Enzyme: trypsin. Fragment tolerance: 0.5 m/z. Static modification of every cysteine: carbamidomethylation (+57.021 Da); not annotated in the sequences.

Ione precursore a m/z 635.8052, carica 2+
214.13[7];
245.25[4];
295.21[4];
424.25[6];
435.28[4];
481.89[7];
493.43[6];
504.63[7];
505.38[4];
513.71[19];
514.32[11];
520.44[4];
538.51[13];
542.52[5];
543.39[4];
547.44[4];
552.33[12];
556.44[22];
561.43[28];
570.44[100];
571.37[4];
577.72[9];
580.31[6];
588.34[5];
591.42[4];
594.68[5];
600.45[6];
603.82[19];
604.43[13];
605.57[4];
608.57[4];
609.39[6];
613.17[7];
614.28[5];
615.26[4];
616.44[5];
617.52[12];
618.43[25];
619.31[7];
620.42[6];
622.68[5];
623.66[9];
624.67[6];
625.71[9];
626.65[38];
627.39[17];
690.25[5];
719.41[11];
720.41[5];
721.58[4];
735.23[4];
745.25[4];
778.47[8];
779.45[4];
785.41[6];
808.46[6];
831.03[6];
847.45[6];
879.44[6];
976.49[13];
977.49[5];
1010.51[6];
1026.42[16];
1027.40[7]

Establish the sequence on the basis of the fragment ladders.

Taking the precursor at m/z 635.8052 with its charge of 2+, we get a neutral mass of 1269.596 Da.

y series read C-terminus first; origin at water plus a proton (19.018):
y2 245.25: +226.23 = possibly E + P, or L/I + L/I (order not shown)
y4 493.43: +248.18 = possibly F + T, or M(+15.99) + T (order not shown)
y6 719.41: +225.98 = possibly E + P, or L/I + L/I (order not shown)
y7 847.45: +128.04 = K/Q
y8 976.49: +129.04 = E
Gap from the last y ion to MH+: 294.11 = possibly F + F, or F + M(+15.99), or M + Y, or M(+15.99) + M(+15.99) (order not shown)

b series, read from the N-terminus, starting from a proton (1.007):
b2 295.21: +294.20 = possibly F + F, or F + M(+15.99), or M + Y, or M(+15.99) + M(+15.99) (order not shown)
b4 552.33: +257.12 = possibly A + W, or C(+57.02) + P, or E + K/Q, or R + T (order not shown)
b6 778.47: +226.14 = possibly E + P, or L/I + L/I (order not shown)
b7 879.44: +100.97 = T
b8 1026.42: +146.98 = perhaps F, or M(+15.99)
End of the b ladder to MH+ - H2O: 226.17 = possibly E + P, or L/I + L/I (order not shown)

Putting the steps together: <294.20>E(K/Q)<226.14>T<146.98><226.23>. This is not a full sequence.

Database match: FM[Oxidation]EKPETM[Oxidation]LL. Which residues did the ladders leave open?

- FM[Oxidation]: calculated 294.104, observed 294.20
- PE: calculated 226.095, observed 226.14
- M[Oxidation]: calculated 147.035, observed 146.98
- LL: calculated 226.168, observed 226.23
Total: 1269.598 Da calculated, 1269.596 Da from the precursor.

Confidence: firm, 99%
Annotation:
570.44,b9 2+
626.65,prec-H2O 2+
513.71,b8 2+
1026.42,b8
976.49,y8
604.43,y5-H2O
552.33,b4
719.41,y6
778.47,b6
1027.40,b8 13C
847.45,y7
879.44,b7
493.43,y4
977.49,y8 13C
720.41,y6 13C
295.21,b2
245.25,y2
605.57,y5-H2O 13C
779.45,b6 13C